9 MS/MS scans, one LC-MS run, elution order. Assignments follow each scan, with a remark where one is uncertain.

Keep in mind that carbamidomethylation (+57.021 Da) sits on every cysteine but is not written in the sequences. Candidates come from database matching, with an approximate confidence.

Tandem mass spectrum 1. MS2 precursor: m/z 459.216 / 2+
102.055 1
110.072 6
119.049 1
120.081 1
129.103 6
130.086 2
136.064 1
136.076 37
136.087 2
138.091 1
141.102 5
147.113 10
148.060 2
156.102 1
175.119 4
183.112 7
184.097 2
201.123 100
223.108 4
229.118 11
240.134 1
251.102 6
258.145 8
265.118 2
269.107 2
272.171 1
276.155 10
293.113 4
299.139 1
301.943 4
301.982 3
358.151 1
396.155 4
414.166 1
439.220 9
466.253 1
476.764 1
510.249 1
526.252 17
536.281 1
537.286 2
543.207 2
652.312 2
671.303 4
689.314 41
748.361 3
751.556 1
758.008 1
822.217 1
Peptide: DLYSYEK (prob. 0.90)
Calculated mass: 916.4178 Da
Matched intensity: 82%
Measured neutral mass: 916.417 Da
Explained peaks:
102.055: Imm-E
129.103: y1-H2O
130.086: y1-NH3
136.076: Imm-Y
147.113: y1
201.123: a2
223.108: int(YS-CO)
229.118: b2
251.102: int(YS)
258.145: y2-H2O
265.118: int(YE-CO)
276.155: y2
293.113: int(YE)
396.155: int(YSY-H2O)
414.166: int(YSY)
439.220: y3
526.252: y4
543.207: int(YSYE)
671.303: y5-H2O
689.314: y5

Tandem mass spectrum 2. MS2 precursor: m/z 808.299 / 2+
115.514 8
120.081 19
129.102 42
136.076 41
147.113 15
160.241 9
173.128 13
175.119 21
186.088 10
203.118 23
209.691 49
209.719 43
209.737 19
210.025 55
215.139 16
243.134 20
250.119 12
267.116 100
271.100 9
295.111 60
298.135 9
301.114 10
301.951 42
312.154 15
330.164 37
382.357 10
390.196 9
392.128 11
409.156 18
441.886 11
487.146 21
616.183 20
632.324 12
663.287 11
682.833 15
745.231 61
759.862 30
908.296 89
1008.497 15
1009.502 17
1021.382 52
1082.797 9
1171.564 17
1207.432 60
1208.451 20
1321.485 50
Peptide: no confident match
Measured neutral mass: 1614.583 Da

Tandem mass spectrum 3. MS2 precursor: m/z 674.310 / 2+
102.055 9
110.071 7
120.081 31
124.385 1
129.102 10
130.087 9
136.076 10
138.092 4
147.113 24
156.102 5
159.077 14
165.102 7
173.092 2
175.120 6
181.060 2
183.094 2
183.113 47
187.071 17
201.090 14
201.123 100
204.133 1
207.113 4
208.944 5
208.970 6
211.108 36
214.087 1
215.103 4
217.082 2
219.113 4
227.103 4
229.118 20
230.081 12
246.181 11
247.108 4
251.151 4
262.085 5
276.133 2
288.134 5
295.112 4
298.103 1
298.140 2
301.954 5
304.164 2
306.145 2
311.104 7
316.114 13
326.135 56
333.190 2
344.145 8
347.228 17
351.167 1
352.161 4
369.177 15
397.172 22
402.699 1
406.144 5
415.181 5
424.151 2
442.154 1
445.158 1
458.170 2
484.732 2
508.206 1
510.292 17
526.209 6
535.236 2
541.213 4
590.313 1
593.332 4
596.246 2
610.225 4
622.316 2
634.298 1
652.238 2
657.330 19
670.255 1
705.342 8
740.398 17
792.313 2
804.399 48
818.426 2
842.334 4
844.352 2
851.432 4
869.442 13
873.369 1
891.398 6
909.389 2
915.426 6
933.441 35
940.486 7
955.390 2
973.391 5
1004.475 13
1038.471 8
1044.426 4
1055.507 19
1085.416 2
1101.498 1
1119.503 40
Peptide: EVDAEFM(+15.99)YTVK (prob. 0.99)
Calculated mass: 1346.6064 Da
Matched intensity: 70%
Measured neutral mass: 1346.605 Da
Explained peaks:
102.055: a1
120.081: Imm-F
129.102: y1-H2O
130.087: y1-NH3
136.076: Imm-Y
147.113: y1
159.077: int(DA-CO)
187.071: int(DA)
201.123: a2
211.108: b2-H2O
215.103: int(VD)
229.118: b2
246.181: y2
295.112: int(FM(+15.99))
298.103: int(DAE-H2O)
311.104: int(M(+15.99)Y)
316.114: int(DAE)
326.135: b3-H2O
344.145: b3
347.228: y3
397.172: b4-H2O
402.699: y6²⁺
406.144: int(EFM(+15.99)-H2O)
415.181: b4
424.151: int(EFM(+15.99))
510.292: y4
593.332: y5-CH4SO
657.330: y5
740.398: y6-CH4SO
804.399: y6
869.442: y7-CH4SO
915.426: y7-H2O
933.441: y7
1004.475: y8
1055.507: y9-CH4SO
1101.498: y9-H2O
1119.503: y9

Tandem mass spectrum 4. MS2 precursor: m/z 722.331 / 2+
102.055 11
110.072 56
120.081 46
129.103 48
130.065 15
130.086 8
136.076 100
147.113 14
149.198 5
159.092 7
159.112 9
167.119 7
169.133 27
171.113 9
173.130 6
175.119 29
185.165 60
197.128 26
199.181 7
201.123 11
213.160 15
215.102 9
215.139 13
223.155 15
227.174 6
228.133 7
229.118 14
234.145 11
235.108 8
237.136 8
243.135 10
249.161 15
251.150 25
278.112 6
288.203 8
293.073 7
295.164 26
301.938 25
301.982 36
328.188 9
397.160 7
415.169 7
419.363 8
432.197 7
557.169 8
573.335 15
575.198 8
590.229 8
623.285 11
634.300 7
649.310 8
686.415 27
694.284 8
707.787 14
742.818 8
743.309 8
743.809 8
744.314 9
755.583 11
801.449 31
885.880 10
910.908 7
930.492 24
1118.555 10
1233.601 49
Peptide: unassigned
Measured neutral mass: 1442.647 Da

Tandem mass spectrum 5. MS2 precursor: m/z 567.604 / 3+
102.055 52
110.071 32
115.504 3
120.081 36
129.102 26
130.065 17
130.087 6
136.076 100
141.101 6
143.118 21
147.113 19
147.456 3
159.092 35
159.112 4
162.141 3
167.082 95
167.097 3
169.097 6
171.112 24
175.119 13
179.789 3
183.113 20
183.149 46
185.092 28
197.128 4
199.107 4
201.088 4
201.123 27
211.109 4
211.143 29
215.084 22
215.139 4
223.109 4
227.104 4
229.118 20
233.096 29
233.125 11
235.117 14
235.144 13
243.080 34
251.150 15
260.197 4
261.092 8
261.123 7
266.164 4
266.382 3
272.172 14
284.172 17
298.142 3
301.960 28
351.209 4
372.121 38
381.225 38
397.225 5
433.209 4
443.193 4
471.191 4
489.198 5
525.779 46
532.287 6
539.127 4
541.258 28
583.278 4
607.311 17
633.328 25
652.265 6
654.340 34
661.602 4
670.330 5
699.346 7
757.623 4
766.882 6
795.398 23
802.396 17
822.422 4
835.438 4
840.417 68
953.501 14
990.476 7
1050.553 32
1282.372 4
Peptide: unassigned
Measured neutral mass: 1699.790 Da
Several fragments fit a peptide of similar m/z: EMEVYPIWLCPHK (3+), giving y1 147.113, b2 261.092, y2 284.172, y3 381.225, b4 489.198, y4 541.258, b5 652.265, y5 654.340, y6 840.417, y7 953.501, y8 1050.553

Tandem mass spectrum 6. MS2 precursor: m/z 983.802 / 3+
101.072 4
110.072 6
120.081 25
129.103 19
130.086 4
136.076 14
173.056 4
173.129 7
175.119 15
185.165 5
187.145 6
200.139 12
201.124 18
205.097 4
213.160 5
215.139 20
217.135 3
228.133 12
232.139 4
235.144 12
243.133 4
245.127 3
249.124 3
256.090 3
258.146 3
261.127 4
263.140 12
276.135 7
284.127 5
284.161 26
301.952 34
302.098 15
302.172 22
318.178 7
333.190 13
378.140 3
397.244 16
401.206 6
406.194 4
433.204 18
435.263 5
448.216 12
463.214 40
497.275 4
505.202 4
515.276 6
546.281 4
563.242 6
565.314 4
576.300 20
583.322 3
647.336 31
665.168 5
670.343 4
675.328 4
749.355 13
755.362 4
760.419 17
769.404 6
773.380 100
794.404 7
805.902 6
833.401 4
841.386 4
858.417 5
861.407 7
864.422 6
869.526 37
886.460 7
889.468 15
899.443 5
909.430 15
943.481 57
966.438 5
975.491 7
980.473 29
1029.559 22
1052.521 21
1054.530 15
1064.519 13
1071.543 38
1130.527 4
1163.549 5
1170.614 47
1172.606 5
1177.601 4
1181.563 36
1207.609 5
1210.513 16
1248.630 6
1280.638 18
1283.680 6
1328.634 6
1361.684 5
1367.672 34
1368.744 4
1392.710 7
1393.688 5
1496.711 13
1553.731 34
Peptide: no peptide assigned
Measured neutral mass: 2948.384 Da

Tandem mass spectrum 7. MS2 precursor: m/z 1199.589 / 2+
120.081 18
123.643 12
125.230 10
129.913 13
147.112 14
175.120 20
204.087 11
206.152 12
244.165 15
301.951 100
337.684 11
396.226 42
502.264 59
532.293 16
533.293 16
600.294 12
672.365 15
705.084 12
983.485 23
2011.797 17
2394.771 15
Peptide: unidentified
Measured neutral mass: 2397.163 Da

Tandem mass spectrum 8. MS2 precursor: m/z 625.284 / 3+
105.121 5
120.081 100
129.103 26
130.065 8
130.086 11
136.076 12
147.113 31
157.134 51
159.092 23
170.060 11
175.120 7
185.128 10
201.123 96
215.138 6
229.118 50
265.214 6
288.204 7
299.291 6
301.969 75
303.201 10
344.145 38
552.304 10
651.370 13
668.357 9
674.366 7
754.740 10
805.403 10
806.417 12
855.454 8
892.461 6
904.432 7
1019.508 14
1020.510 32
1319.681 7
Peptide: none found
Measured neutral mass: 1872.830 Da

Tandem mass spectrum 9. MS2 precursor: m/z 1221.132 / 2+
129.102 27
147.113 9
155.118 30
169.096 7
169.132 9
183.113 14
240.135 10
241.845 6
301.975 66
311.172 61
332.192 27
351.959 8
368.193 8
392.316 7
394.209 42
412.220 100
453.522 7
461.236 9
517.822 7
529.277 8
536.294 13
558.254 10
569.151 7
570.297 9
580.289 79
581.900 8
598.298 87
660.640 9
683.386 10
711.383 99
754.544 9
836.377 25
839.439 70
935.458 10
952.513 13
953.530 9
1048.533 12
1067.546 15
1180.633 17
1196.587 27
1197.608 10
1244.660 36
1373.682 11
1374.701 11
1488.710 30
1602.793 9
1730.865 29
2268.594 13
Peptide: unknown
Measured neutral mass: 2440.249 Da

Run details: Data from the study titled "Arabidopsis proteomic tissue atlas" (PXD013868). The biological material was derived from Arabidopsis thaliana. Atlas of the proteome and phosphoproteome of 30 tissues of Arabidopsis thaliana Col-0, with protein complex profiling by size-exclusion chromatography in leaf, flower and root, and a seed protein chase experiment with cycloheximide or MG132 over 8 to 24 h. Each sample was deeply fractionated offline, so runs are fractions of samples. enzyme=trypsin. Instrument: Q Exactive HF; fragmentation: HCD.